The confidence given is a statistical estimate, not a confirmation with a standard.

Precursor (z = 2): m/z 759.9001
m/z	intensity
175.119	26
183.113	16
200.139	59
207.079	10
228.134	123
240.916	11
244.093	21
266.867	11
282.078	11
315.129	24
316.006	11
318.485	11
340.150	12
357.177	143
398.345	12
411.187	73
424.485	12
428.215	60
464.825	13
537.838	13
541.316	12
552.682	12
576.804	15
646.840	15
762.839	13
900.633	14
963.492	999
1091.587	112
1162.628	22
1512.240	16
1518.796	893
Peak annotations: 175.119 y1, 963.492 y9, 1091.587 y10, 1162.628 y11, 228.134 b2, 357.177 b3, 428.215 b4, 340.150 b3-NH3, 411.187 b4-NH3, 200.139 a2, 1518.796 parent, 244.093 int NE, 315.129 int NEA
Top candidate: LNEAKPSTIATSMR
Estimated probability: 90%
PTMs: none | Elemental formula: C63H111N19O22S | Theoretical neutral mass: 1517.7872 Da | Mass error: -1.0 ppm | Share of listed intensity explained: 92% | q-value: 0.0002 | Protein: Eukaryotic translation initiation factor 6 (Eif6, O55135)

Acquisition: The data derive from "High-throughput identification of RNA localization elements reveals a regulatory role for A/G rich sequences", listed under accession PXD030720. The specimen is from Mus musculus. Sample conditions: material: RNA pull-down eluate from differentiated neuronal cell lysate; extract: desthiobiotinylated RNA affinity purification. Digestion: trypsin. Instrument: Q Exactive HF. Where isotope peaks gave a fragment's charge, it was converted to its singly charged m/z.